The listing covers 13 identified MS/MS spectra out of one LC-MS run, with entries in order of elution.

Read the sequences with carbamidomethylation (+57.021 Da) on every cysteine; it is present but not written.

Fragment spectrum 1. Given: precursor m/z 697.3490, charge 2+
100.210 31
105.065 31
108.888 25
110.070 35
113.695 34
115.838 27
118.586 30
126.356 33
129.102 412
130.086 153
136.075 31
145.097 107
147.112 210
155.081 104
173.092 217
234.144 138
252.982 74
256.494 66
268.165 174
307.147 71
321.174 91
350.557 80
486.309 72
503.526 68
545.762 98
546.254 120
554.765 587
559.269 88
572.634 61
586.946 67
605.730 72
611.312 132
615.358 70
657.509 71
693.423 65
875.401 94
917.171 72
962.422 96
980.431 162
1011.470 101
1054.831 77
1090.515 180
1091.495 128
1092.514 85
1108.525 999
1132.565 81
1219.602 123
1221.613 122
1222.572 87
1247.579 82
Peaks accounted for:
y1-H2O	129.102
y1-NH3	130.086
a2	145.097
y1	147.112
b2-H2O	155.081
b2	173.092
y2	234.144
b3-H2O	268.165
y3	321.174
y11-H2O++	545.762
y11-NH3++	546.254
y11++	554.765
y12++	611.312
y10	1011.470
y11-H2O	1090.515
y11-NH3	1091.495
y11	1108.525
y12	1221.613
b13	1247.579
Proposed sequence: ATLPGERSSSSSSK
Estimated probability: 0.90
Mods: none; Share of listed intensity explained: 67%; Order not shown by the fragments: A1-T2, G5-S11

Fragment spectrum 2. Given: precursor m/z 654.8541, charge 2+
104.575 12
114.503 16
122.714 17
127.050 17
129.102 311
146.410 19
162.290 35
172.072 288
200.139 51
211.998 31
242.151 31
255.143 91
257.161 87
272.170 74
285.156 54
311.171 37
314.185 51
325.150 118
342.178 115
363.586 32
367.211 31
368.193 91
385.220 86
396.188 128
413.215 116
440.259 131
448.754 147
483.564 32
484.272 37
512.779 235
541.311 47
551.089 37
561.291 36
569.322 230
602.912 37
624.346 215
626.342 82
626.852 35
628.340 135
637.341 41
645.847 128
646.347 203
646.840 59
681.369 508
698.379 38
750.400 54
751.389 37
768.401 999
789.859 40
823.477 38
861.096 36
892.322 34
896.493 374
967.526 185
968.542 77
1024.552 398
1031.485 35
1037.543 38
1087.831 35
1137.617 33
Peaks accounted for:
b2	172.072
int. AK	200.139
int. LGA	242.151
y2-NH3	255.143
a3	257.161
y2	272.170
b3	285.156
b4-NH3	325.150
b4	342.178
a5	385.220
b5-NH3	396.188
b5	413.215
y4	440.259
y9++	448.754
y10++	484.272
y11++	512.779
b6	541.311
y12++	569.322
y6	624.346
y13++	626.342
b7	628.340
parent-H2O++	645.847
parent-NH3++	646.347
y7	681.369
y8-H2O	750.400
y8	768.401
y9	896.493
y10	967.526
y11	1024.552
b12	1037.543
Proposed sequence: GNLGAKSGPSPAPR
Estimated probability: 0.99
Mods: none; Share of listed intensity explained: 80%; Order not shown by the fragments: P9-S10, P11-A12, P13-R14

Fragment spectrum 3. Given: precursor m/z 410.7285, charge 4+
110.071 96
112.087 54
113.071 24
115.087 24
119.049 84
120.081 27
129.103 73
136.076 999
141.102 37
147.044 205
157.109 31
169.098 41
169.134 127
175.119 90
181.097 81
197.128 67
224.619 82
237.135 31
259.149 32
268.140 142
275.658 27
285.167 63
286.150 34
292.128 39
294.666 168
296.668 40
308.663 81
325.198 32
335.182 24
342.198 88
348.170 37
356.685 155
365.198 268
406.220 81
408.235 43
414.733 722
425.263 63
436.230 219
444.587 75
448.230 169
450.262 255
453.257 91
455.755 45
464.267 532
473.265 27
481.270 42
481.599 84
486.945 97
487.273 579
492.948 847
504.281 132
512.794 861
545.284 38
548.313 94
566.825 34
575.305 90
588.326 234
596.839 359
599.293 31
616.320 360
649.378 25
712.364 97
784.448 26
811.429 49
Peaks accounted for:
H immonium	110.071
R-NH3 immonium	112.087
F immonium	120.081
Y immonium	136.076
int. PA-CO	141.102
y1-H2O	157.109
int. PA	169.098
int. PV-CO	169.134
y1	175.119
int. PV	197.128
b3++	224.619
int. VH	237.135
int. QR	285.167
b2	292.128
y5++	296.668
b5++	308.663
int. RPA	325.198
y9+++	342.198
y6-NH3++	356.685
y6++	365.198
y7++	414.733
y4	436.230
b3	448.230
y12+++	450.262
int. QRPA	453.257
y8-NH3++	455.755
y8++	464.267
y13+++	492.948
y9-NH3++	504.281
y9++	512.794
b4	545.284
y10++	548.313
y5-NH3	575.305
y11-NH3++	588.326
y11++	596.839
b5-NH3	599.293
b5	616.320
y6-NH3	712.364
y7-NH3	811.429
Proposed sequence: YQRPAPVVHRGFGR
Estimated probability: 0.99
Mods: none; Share of listed intensity explained: 78%; Order not shown by the fragments: G11-G13

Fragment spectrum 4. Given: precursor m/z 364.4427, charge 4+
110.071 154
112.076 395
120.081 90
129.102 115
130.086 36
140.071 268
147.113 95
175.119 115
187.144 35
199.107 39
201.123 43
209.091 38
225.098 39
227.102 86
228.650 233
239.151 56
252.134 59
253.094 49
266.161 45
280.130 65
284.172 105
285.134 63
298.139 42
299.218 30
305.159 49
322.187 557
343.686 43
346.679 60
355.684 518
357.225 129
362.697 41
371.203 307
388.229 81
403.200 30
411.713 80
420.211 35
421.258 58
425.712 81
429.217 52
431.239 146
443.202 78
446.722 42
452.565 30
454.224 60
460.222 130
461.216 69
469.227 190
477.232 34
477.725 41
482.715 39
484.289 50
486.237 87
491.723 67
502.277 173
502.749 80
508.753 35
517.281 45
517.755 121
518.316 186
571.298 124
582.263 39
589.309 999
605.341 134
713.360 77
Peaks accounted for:
H immonium	110.071
b2-NH3++	120.081
y1	175.119
b2-NH3	239.151
y2-NH3	305.159
y2	322.187
y6-H2O++	362.697
b3	371.203
y7-H2O++	420.211
y3	421.258
b7++	425.712
y7++	429.217
y11+++	452.565
b8-H2O++	460.222
b8++	469.227
y8-H2O++	477.232
y8-NH3++	477.725
b4	484.289
y8++	486.237
b9-H2O++	508.753
b9++	517.755
y4	518.316
y5	605.341
b6	713.360
Proposed sequence: VRDINDHSPVFR
Estimated probability: 0.99
Mods: none; Share of listed intensity explained: 36%; Order not shown by the fragments: R2-D3

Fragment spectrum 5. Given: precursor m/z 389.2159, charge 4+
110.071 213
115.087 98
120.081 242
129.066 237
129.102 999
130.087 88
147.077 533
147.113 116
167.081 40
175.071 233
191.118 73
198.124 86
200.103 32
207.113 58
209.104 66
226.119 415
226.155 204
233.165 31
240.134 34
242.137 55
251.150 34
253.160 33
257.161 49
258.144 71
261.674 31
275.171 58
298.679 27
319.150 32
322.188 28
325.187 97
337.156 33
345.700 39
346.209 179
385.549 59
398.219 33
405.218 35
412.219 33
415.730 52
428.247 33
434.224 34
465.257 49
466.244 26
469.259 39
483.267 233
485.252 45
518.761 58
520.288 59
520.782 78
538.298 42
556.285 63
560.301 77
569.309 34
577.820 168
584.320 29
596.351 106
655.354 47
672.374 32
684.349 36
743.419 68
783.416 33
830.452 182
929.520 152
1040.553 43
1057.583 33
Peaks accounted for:
H immonium	110.071
F immonium	120.081
y1-H2O	129.102
y1-NH3	130.087
a2	147.077
y1	147.113
b2	175.071
int. PQ-CO	198.124
int. AQ	200.103
int. HA	209.104
int. PQ	226.119
int. PK	226.155
b5-H2O++	240.134
y4++	242.137
int. LH	251.150
y2-H2O	257.161
y2-NH3	258.144
y2	275.171
y5++	298.679
int. LHA	322.188
int. PQV	325.187
y12++++	345.700
y3	346.209
y10+++	385.549
int. FLH	398.219
int. PQVS	412.219
y7++	415.730
y11+++	428.247
y4-H2O	465.257
y4-NH3	466.244
int. FLHA	469.259
y4	483.267
int. SFLH	485.252
y9-H2O++	520.288
y9-NH3++	520.782
y10-NH3++	569.309
y10++	577.820
y5	596.351
int. PQVSFL	672.374
y6	743.419
y7	830.452
y8	929.520
y9-NH3	1040.553
y9	1057.583
Proposed sequence: SSPKPQVSFLHAQK
Estimated probability: 0.99
Mods: none; Share of listed intensity explained: 83%; Order not shown by the fragments: none

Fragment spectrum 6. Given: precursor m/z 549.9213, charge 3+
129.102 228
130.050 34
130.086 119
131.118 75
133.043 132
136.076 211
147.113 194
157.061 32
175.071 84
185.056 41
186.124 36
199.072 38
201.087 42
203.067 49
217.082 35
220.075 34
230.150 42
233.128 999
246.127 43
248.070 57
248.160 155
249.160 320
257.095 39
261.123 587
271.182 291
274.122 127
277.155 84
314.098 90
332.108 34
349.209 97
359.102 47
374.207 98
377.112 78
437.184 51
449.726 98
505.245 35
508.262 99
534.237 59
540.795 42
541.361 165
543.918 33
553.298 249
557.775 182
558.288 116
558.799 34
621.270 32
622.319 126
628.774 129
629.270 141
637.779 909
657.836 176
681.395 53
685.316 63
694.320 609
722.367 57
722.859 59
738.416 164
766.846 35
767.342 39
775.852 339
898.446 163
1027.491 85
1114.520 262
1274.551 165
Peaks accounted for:
y1-H2O	129.102
y1-NH3	130.086
C(cam) immonium	133.043
Y immonium	136.076
y1	147.113
int. GK	186.124
int. SE-H2O	199.072
int. SE	217.082
int. CS-CO	220.075
y2-H2O	230.150
a2	233.128
int. IC-CO	246.127
int. CS	248.070
y2	248.160
b2	261.123
int. IC	274.122
y5++	277.155
y3	349.209
int. CSE-H2O	359.102
b3	374.207
int. CSE	377.112
int. YIC	437.184
y8++	449.726
y9-H2O++	505.245
b4	534.237
parent-H2O+++	543.918
y5	553.298
b5	621.270
y11-H2O++	628.774
y11-NH3++	629.270
y11++	637.779
y6	681.395
y12-H2O++	685.316
y12++	694.320
y7	738.416
y13-H2O++	766.846
y13-NH3++	767.342
y13++	775.852
y8	898.446
y9	1027.491
y10	1114.520
y11	1274.551
Proposed sequence: PYICSECGKGFTTK
Estimated probability: 0.99
Mods: only the fixed ones; Share of listed intensity explained: 77%; Order not shown by the fragments: G10-F11

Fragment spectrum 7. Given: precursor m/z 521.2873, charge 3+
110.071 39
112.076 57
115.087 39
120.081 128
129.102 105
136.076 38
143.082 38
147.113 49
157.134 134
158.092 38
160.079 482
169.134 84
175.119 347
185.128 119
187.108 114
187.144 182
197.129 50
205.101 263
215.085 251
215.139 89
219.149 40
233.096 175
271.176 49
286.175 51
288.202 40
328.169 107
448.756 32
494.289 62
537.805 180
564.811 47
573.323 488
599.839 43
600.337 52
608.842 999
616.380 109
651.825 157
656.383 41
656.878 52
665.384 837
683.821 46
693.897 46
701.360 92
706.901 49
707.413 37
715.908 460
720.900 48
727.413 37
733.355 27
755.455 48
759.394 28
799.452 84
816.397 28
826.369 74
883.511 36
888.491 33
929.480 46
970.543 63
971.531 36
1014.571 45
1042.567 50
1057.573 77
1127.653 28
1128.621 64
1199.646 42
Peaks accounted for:
int. AA-CO	115.087
int. AA	143.082
int. LA-CO	157.134
y1-NH3	158.092
y1	175.119
int. LA	185.128
int. TL-CO	187.144
int. TL-H2O	197.129
a2	205.101
b2-H2O	215.085
int. TL	215.139
b2	233.096
y2-NH3	271.176
int. TLA	286.175
y2	288.202
b3-H2O	328.169
y8++	494.289
y9++	537.805
y10-NH3++	564.811
y10++	573.323
y11-H2O++	599.839
y11-H2O++ isotope	600.337
y11++	608.842
y5	616.380
y12-H2O++	656.383
y12++	665.384
y13-H2O++	706.901
y13++	715.908
y6-NH3	755.455
y7-NH3	883.511
y8-NH3	970.543
y9-NH3	1057.573
y10-NH3	1128.621
y11-NH3	1199.646
Proposed sequence: MTLAASSQRSQIIR
Estimated probability: 0.99
Mods: none; Share of listed intensity explained: 72%; Order not shown by the fragments: S7-R9, S10-I12

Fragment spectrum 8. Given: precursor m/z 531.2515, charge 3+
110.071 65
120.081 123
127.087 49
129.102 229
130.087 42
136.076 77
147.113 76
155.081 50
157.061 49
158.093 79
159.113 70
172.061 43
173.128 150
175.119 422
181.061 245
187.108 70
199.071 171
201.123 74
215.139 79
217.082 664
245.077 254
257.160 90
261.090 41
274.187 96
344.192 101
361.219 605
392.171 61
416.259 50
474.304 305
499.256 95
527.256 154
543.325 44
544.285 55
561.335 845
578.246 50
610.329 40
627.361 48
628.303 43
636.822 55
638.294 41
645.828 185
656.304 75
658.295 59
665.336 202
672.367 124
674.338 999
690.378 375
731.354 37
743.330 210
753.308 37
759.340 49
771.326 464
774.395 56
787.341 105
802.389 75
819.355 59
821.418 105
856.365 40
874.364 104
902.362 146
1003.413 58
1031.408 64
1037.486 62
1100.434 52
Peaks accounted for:
int. GP-CO	127.087
int. GP	155.081
y1-NH3	158.093
int. SV-CO	159.113
int. SL-CO	173.128
y1	175.119
int. SV	187.108
int. SL	201.123
a2	217.082
b2	245.077
y2-NH3	257.160
int. EM	261.090
y2	274.187
y3-NH3	344.192
y3	361.219
y4	474.304
y5-H2O	543.325
y5	561.335
y11-H2O++	636.822
y11++	645.828
y12-H2O++	665.336
y6-H2O	672.367
y12++	674.338
y6	690.378
a7	743.330
b7	771.326
y7	821.418
b8	902.362
a9	1003.413
b9	1031.408
y9	1037.486
b10-H2O	1100.434
Proposed sequence: DEGPRSEMESLSVR
Estimated probability: 0.99
Mods: none; Share of listed intensity explained: 74%; Order not shown by the fragments: D1-E2, P4-R5, S6-E7

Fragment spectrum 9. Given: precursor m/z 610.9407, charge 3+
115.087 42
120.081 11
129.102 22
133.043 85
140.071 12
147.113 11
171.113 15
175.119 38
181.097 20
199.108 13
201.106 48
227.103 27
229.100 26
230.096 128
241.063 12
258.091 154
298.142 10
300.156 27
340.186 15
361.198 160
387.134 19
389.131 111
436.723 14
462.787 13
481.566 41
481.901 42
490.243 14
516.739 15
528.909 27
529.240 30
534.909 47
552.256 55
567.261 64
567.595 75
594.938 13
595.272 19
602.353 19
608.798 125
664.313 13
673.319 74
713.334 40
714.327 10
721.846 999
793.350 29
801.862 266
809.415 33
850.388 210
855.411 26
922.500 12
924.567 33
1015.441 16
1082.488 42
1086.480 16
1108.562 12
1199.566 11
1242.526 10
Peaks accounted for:
C(cam) immonium	133.043
y1	175.119
int. PE-CO	199.108
a2	201.106
int. PE	227.103
b2	229.100
int. PC-CO	230.096
int. PC	258.091
int. PEL	340.186
y2	361.198
int. CPE	387.134
b3	389.131
y6++	436.723
y11+++	481.566
y11+++ isotope	481.901
y3	490.243
y7++	516.739
y12+++	534.909
y8++	552.256
y13+++	567.261
y13+++ isotope	567.595
y9++	608.798
y10-H2O++	664.313
y10++	673.319
y11-NH3++	713.334
y11++	721.846
y12-NH3++	793.350
y12++	801.862
y13++	850.388
y6-NH3	855.411
y7-NH3	1015.441
y8-NH3	1086.480
y9-NH3	1199.566
Proposed sequence: MPCPELACPREEWR
Estimated probability: 0.99
Mods: only the fixed ones; Share of listed intensity explained: 87%; Order not shown by the fragments: P9-E11

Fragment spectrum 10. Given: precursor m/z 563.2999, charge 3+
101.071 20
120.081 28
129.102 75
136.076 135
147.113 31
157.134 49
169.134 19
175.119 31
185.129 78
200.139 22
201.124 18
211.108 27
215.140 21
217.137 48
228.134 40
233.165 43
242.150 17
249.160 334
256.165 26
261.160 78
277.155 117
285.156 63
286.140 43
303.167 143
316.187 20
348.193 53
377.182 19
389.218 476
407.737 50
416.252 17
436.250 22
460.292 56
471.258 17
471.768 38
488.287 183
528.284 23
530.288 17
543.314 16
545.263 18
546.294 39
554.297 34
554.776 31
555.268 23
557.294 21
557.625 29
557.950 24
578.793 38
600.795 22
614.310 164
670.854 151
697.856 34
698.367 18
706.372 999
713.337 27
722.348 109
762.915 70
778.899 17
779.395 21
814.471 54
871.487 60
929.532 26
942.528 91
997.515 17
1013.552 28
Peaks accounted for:
Q immonium	101.071
Y immonium	136.076
int. IA-CO	157.134
y1	175.119
int. IA	185.129
a2	249.160
int. AIA	256.165
b2	277.155
b3	348.193
parent-H2O+++	557.294
parent-NH3+++	557.625
y9++	578.793
y10++	614.310
y11++	670.854
y12-NH3++	697.856
y12++	706.372
y13++	762.915
Proposed sequence: YIAIAQAMRAHTWR
Estimated probability: 0.90
Mods: none; Share of listed intensity explained: 50%; Order not shown by the fragments: Q6-W13

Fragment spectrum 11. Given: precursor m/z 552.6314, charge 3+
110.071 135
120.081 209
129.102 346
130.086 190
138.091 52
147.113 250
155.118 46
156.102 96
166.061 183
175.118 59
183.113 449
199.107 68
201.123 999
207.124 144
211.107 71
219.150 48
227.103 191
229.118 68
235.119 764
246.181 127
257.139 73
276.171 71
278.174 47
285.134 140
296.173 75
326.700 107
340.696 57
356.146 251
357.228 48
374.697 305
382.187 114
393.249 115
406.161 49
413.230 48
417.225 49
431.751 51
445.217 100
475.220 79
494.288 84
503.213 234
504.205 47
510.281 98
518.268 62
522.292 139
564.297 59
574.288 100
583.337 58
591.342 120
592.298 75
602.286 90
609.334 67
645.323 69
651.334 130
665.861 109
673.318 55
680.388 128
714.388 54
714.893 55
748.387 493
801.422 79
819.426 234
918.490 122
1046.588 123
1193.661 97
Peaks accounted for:
H immonium	110.071
F immonium	120.081
y1-H2O	129.102
y1-NH3	130.086
y1	147.113
int. PE-CO	199.107
a2	201.123
int. PH-CO	207.124
b2-H2O	211.107
int. PE	227.103
b2	229.118
int. PH	235.119
y2	246.181
int. HF-CO	257.139
int. FK	276.171
int. HF	285.134
int. PEE	356.146
y6++	374.697
int. PHF	382.187
y3	393.249
int. EEF	406.161
int. HFK	413.230
b4-H2O	445.217
int. PEEF	503.213
int. PHFK	510.281
y4	522.292
int. PEEFV	602.286
y5	651.334
y11++	665.861
int. PHFKVA	680.388
y12++	714.388
y12++ isotope	714.893
y6	748.387
y7	819.426
y8	918.490
y9	1046.588
y10	1193.661
Proposed sequence: EVPHFKVAPEEFVK
Estimated probability: 0.99
Mods: none; Share of listed intensity explained: 75%; Order not shown by the fragments: E1-V2

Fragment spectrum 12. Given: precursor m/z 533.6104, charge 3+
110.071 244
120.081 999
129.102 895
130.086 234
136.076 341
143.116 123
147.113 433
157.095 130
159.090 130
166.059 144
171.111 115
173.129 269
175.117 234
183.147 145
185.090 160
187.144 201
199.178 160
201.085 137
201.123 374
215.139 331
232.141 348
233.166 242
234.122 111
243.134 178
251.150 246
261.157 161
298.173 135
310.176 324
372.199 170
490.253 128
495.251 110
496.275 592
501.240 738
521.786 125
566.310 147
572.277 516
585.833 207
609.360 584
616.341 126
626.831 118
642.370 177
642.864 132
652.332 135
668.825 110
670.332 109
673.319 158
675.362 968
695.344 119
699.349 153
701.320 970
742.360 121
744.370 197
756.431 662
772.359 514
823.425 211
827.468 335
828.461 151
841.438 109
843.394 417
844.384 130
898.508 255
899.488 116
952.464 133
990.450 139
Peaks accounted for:
F immonium	120.081
y1-H2O	129.102
y1-NH3	130.086
Y immonium	136.076
y1	147.113
int. LS-CO	173.129
int. EA	201.085
int. LS	201.123
int. FL-CO	233.166
int. FL	261.157
y2	310.176
b3	372.199
y4	496.275
b4	501.240
b5	572.277
y5	609.360
b6	701.320
y6	756.431
b7	772.359
y7	827.468
b8	843.394
y8	898.508
Proposed sequence: RSQEAEAAFLSVYK
Estimated probability: 0.99
Mods: none; Share of listed intensity explained: 58%; Order not shown by the fragments: R1-Q3, S11-V12

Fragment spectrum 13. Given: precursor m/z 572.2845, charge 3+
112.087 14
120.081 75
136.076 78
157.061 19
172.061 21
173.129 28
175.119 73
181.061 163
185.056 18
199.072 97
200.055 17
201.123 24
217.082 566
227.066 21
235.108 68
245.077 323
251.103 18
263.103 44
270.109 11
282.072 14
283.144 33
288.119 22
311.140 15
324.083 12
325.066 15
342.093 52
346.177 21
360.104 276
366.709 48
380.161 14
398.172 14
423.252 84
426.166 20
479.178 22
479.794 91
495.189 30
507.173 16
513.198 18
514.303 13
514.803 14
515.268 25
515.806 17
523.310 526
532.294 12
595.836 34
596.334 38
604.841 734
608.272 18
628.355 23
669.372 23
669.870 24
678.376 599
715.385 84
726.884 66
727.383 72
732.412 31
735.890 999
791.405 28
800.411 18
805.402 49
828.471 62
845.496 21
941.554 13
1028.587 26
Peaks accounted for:
R-NH3 immonium	112.087
F immonium	120.081
Y immonium	136.076
int. SI-CO	173.129
y1	175.119
int. SI	201.123
a2	217.082
b2-H2O	227.066
int. DF-CO	235.108
b2	245.077
int. YS	251.103
int. DF	263.103
int. FY-CO	283.144
int. FY	311.140
b3-H2O	342.093
b3	360.104
y6++	366.709
int. FYS-H2O	380.161
int. FYS	398.172
y7++	423.252
int. DFY	426.166
a4	479.178
y8++	479.794
b4	507.173
int. DFYS	513.198
y9-H2O++	514.303
y9-H2O++ isotope	514.803
y4-NH3	515.268
y9++	523.310
y4	532.294
y10-H2O++	595.836
y10-NH3++	596.334
y10++	604.841
y5-NH3	628.355
y11-H2O++	669.372
y11-H2O++ isotope	669.870
y11++	678.376
y6-NH3	715.385
y12-H2O++	726.884
y12-NH3++	727.383
y6	732.412
y12++	735.890
y13-H2O++	791.405
y13++	800.411
y7-NH3	828.471
y7	845.496
y8-NH3	941.554
y9-NH3	1028.587
Proposed sequence: DEDFYSILSLNSRR
Estimated probability: 0.99
Mods: none; Share of listed intensity explained: 91%; Order not shown by the fragments: S9-L10, N11-R13

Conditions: The sample: run type: standard. The fragmentation method was HCD. These are synthetic peptides, not a digest.